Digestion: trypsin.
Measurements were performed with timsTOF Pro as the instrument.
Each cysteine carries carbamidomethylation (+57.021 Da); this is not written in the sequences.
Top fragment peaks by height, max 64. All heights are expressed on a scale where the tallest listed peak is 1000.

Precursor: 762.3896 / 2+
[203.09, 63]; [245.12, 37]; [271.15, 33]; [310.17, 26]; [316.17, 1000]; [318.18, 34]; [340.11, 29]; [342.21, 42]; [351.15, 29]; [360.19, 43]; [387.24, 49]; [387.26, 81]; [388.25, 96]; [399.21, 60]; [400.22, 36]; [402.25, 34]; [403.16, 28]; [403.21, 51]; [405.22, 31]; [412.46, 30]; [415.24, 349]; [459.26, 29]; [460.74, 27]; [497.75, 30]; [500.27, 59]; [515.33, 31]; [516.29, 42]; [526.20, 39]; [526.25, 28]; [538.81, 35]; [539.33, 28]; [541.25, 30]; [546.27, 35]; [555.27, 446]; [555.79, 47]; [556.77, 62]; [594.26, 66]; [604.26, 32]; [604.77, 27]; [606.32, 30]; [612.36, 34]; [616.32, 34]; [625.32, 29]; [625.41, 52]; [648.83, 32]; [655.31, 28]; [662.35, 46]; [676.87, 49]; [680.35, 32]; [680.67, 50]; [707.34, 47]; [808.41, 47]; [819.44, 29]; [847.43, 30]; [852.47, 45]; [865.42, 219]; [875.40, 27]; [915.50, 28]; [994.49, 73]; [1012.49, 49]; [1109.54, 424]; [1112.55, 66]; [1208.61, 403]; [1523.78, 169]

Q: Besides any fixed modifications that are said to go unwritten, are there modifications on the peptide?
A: Nope.

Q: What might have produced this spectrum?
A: AMLVPFGEYIPMR
Posterior probability: 99%

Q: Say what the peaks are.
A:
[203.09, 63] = b2; [245.12, 37] = ?; [271.15, 33] = ?; [310.17, 26] = ?; [316.17, 1000] = b3; [318.18, 34] = ?; [340.11, 29] = ?; [342.21, 42] = ?; [351.15, 29] = ?; [360.19, 43] = ?; [387.24, 49] = ?; [387.26, 81] = ?; [388.25, 96] = ?; [399.21, 60] = ?; [400.22, 36] = ?; [402.25, 34] = ?; [403.16, 28] = ?; [403.21, 51] = y3; [405.22, 31] = ?; [412.46, 30] = ?; [415.24, 349] = b4; [459.26, 29] = ?; [460.74, 27] = ?; [497.75, 30] = ?; [500.27, 59] = ?; [515.33, 31] = ?; [516.29, 42] = y4; [526.20, 39] = ?; [526.25, 28] = ?; [538.81, 35] = ?; [539.33, 28] = ?; [541.25, 30] = ?; [546.27, 35] = y9-H2O²⁺; [555.27, 446] = y9²⁺; [555.79, 47] = ?; [556.77, 62] = ?; [594.26, 66] = ?; [604.26, 32] = ?; [604.77, 27] = ?; [606.32, 30] = ?; [612.36, 34] = ?; [616.32, 34] = ?; [625.32, 29] = ?; [625.41, 52] = ?; [648.83, 32] = ?; [655.31, 28] = ?; [662.35, 46] = ?; [676.87, 49] = ?; [680.35, 32] = ?; [680.67, 50] = ?; [707.34, 47] = internal-PFGEYI; [808.41, 47] = y6; [819.44, 29] = ?; [847.43, 30] = ?; [852.47, 45] = ?; [865.42, 219] = y7; [875.40, 27] = ?; [915.50, 28] = ?; [994.49, 73] = y8-H2O; [1012.49, 49] = y8; [1109.54, 424] = y9; [1112.55, 66] = ?; [1208.61, 403] = y10; [1523.78, 169] = prec

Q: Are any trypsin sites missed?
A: The peptide contains none.